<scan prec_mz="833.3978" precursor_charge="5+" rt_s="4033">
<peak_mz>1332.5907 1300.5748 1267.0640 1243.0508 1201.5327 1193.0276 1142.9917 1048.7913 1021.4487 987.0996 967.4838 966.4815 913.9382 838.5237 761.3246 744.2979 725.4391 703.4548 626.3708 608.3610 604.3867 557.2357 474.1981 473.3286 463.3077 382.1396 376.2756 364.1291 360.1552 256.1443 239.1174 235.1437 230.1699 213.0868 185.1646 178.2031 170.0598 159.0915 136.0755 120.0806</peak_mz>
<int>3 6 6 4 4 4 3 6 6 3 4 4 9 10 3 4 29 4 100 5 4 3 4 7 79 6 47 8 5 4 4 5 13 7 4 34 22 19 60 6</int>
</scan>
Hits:
- WPDFNTVVIRPQEEDM[Oxidation]TDDLDHYNNTYLVYSK[TMT6plex] (highly likely)
Formula: C183[13C]4H273N44[15N]O61S | Calculated mass: 4161.9469 Da | Precursor error: +1.4 ppm | Explained intensity: 73% | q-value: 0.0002 | Measured neutral mass: 4161.953 Da | Order not shown by the fragments: W1-T6, V7-D15, M16-D21, H22-Y27
Fragment matches: imm F at 120.0806, imm Y at 136.0755, imm W at 159.0915, PD internal at 213.0868, intact tag at 230.1699, a2+ at 256.1443, PDF internal at 360.1552, y1+ at 376.2756, y2+ at 463.3077, PDFN internal at 474.1981, y3-H2O+ at 608.3610, y3+ at 626.3708, y4+ at 725.4391, b6-NH3+ at 744.2979, b6+ at 761.3246, y5+ at 838.5237, b15++ at 913.9382, b21++ at 1267.0640

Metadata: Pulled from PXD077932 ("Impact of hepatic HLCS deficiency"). Species: Mus musculus. Sample conditions: run type: fraction series; material: liver; genotype: Hlcs floxed; time: 24 h fasted; tmt mix: eGFP-injected control and iCre-injected Hlcs liver knockout; fraction: 13. Peptides were produced with trypsin as the protease. Spectra were recorded on Orbitrap Fusion Lumos using HCD fragmentation.